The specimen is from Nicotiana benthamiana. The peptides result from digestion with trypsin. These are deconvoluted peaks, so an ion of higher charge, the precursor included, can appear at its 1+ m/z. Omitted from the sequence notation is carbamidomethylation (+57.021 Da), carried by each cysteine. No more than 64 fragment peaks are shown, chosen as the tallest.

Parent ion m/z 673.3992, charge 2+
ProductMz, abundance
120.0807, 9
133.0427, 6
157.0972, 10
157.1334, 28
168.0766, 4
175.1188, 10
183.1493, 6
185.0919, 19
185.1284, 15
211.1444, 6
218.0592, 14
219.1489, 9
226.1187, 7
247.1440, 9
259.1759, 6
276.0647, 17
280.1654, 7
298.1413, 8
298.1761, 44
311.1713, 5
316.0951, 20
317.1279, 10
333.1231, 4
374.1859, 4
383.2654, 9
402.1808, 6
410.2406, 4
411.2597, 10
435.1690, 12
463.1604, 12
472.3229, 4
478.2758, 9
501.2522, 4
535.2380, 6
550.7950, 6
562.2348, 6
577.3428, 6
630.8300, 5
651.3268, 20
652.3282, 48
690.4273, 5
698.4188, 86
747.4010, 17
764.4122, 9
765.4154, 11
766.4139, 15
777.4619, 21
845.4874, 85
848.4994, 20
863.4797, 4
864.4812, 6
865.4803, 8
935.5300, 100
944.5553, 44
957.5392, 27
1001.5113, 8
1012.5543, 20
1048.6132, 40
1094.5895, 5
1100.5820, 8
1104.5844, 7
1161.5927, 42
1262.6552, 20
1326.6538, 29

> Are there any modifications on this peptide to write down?
No modifications to list.

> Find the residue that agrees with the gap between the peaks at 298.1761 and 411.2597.
They sit 113.0836 apart, and that matches leucine or isoleucine (L/I) (residue mass 113.0841).

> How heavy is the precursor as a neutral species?
M = (m/z − 1.00728) × 2 = 1344.784 Da.

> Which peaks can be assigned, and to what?
120.0807 imm. F
157.0972 a2
175.1188 y1
185.0919 b2
280.1654 b3-H2O
298.1761 b3
383.2654 a4
411.2597 b4
478.2758 y4
577.3428 y5
690.4273 y6
777.4619 y7
848.4994 y8
935.5300 y9
1048.6132 y10

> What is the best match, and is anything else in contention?
SPLISASLVGFVR (confidence 90%)

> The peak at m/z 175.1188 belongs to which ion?
The ion y1 accounts for m/z 175.1188: the last residue (R), charge 1+.

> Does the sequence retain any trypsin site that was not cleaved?
There are none.

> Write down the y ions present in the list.
y1, y4, y5, y6, y7, y8, y9 and y10.

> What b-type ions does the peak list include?
b2, b3 and b4.